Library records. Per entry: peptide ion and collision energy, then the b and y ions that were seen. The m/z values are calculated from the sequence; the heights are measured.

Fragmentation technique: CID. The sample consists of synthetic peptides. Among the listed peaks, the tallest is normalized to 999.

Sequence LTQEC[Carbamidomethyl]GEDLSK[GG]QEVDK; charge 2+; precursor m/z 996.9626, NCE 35
  947.48[999] (y7)
  860.45[539] (y6)
  940.42[519] (y15^2)
  1060.56[480] (y8)
  933.36[470] (b8)
  1175.59[450] (y9)
  1361.65[440] (y11)
  618.31[360] (y5)
  1521.68[350] (y12)
  472.24[220] (b4)
  490.25[210] (y4)
  889.90[210] (y14^2)
  816.86[200] (b13^2)
  1650.73[200] (y13)
  1375.62[190] (b11)
  752.34[180] (b12^2)
  1503.67[180] (b12)
  761.35[170] (y12^2)
  1046.45[170] (b9)
  1731.79[170] (b14)
  1304.63[160] (y10)
  923.91[150] (b15^2)
  1632.72[150] (b13)
  825.87[130] (y13^2)
  1133.48[110] (b10)
  361.21[90] (y3)
  681.33[80] (y11^2)
  818.33[80] (b7)
  632.27[70] (b5)
  343.20[50] (b3)
  866.40[50] (b14^2)
  530.79[40] (y8^2)
  588.30[40] (y9^2)
  688.31[40] (b11^2)
  1846.81[40] (b15)
  689.29[30] (b6)

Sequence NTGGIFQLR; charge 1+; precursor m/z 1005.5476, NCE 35
  790.46[999] (y7)
  891.50[732] (y8)
  563.33[605] (y4)
  733.44[605] (y6)
  831.44[478] (b8)
  416.26[380] (y3)
  676.41[352] (y5)
  718.35[352] (b7)
  443.22[253] (b5)
  330.14[239] (b4)
  590.29[141] (b6)
  288.20[28] (y2)

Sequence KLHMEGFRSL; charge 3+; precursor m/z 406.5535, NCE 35
  579.32[999] (y5)
  545.28[450] (y9^2)
  420.21[370] (y7^2)
  708.37[260] (y6)
  320.17[200] (b5^2)
  379.25[190] (b3)
  261.66[120] (y4^2)
  522.30[120] (y4)
  375.24[90] (y3)
  488.74[80] (y8^2)
  839.41[60] (y7)
  290.17[50] (y5^2)
  348.68[40] (b6^2)
  219.13[30] (y2)
  255.65[30] (b4^2)
  510.29[30] (b4)
  188.12[20] (y3^2)
  354.69[20] (y6^2)
  132.10[10] (y1)
  242.19[10] (b2)

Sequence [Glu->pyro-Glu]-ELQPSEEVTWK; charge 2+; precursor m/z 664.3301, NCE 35
  975.48[999] (y8)
  353.18[450] (b3)
  488.24[240] (y8^2)
  533.31[160] (y4)
  434.24[150] (y3)
  552.27[100] (y9^2)
  995.47[100] (b9)
  1181.55[100] (b10)
  894.42[90] (b8)
  333.19[60] (y2)
  439.72[60] (y7^2)
  791.39[60] (y6)
  795.35[50] (b7)
  878.43[50] (y7)
  225.12[40] (b2)
  450.23[40] (b4)
  537.27[30] (b5)
  331.68[20] (y5^2)

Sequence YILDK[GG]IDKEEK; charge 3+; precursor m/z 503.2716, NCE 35
  616.33[999] (y9^2)
  277.15[60] (b2)
  559.79[50] (y8^2)
  672.87[40] (y10^2)
  267.15[20] (y4^2)
  390.24[20] (b3)
  488.26[20] (b7^2)
  276.16[10] (y2)
  405.20[10] (y3)
  681.35[10] (b10^2)

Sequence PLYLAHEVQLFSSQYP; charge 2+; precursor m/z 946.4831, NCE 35
  888.95[999] (b15^2)
  807.42[190] (b14^2)
  1311.71[190] (b11)
  1164.64[110] (b10)
  923.50[100] (b8)
  728.33[40] (y6)
  1051.56[40] (b9)
  1613.83[40] (b14)
  581.26[30] (y5)
  699.87[30] (b12^2)
  841.41[30] (y7)
  1398.74[30] (b12)
  656.36[20] (b11^2)
  824.43[20] (b7)
  897.96[20] (y15^2)
  969.47[20] (y8)

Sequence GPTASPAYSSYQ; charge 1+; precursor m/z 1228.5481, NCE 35
  815.36[999] (y7)
  902.39[450] (y8)
  1082.48[420] (b11)
  919.42[150] (b10)
  745.35[130] (b8)
  832.38[130] (b9)
  973.43[70] (y9)
  1074.47[70] (y10)
  582.29[50] (b7)
  647.27[40] (y5)
  484.20[20] (y4)

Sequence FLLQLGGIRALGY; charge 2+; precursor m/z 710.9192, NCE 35
  806.45[999] (y8)
  591.87[819] (b11^2)
  535.33[639] (b10^2)
  579.32[539] (y5)
  620.38[450] (b12^2)
  615.39[430] (b5)
  919.54[420] (y9)
  580.84[350] (y11^2)
  749.43[320] (y7)
  1069.65[320] (b10)
  998.61[280] (b9)
  842.51[270] (b8)
  1182.74[270] (b11)
  1047.59[230] (y10)
  692.41[170] (y6)
  502.30[150] (b4)
  672.41[150] (b6)
  261.16[130] (b2)
  1160.68[130] (y11)
  374.24[100] (b3)
  423.22[90] (y4)
  239.10[80] (y2)
  352.19[60] (y3)
  499.81[60] (b9^2)
  729.43[60] (b7)
  524.30[30] (y10^2)
  1239.76[30] (b12)
  375.22[20] (y7^2)
  637.39[20] (y12^2)

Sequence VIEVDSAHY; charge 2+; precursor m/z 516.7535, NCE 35
  820.35[999] (y7)
  213.16[300] (b2)
  691.30[260] (y6)
  592.24[200] (y5)
  342.20[130] (b3)
  441.27[70] (b4)
  477.21[60] (y4)
  467.22[40] (y8^2)
  556.30[40] (b5)
  410.68[30] (y7^2)
  426.22[30] (b8^2)
  319.14[20] (y2)
  390.18[20] (y3)
  851.43[20] (b8)
  933.43[20] (y8)
  182.08[10] (y1)